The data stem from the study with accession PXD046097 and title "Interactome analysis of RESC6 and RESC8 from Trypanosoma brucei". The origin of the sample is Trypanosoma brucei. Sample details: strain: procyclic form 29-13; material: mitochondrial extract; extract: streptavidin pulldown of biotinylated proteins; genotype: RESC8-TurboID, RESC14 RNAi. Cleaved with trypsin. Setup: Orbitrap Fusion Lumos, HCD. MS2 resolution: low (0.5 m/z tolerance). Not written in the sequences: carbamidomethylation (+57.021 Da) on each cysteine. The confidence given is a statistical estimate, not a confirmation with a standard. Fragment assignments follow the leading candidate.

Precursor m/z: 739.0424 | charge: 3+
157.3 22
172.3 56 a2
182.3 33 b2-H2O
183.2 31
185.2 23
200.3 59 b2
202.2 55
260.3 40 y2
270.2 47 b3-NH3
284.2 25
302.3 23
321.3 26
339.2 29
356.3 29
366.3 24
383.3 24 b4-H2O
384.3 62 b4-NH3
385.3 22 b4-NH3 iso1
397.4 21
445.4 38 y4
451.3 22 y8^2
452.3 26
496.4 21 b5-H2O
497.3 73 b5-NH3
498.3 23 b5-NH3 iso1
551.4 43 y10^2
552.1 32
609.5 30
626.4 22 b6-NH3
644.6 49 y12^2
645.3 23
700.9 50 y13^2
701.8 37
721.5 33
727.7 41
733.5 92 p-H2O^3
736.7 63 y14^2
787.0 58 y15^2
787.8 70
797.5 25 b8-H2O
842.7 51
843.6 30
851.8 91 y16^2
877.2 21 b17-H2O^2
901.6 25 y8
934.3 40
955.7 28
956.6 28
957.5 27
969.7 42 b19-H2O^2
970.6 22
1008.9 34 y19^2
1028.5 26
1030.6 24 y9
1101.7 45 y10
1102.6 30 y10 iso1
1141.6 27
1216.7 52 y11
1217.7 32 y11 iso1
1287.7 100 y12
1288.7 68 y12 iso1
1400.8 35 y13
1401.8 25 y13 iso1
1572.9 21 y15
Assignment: QASNLETAIADAEQRGDNALK (prob. 0.99)
Modified residues: none; Calculated monoisotopic mass: 2214.0877 Da; Precursor error: +8.0 ppm; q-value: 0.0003; Order not shown by the fragments: Q1-A2, S3-L5, Q14-D17, N18-A19, L20-K21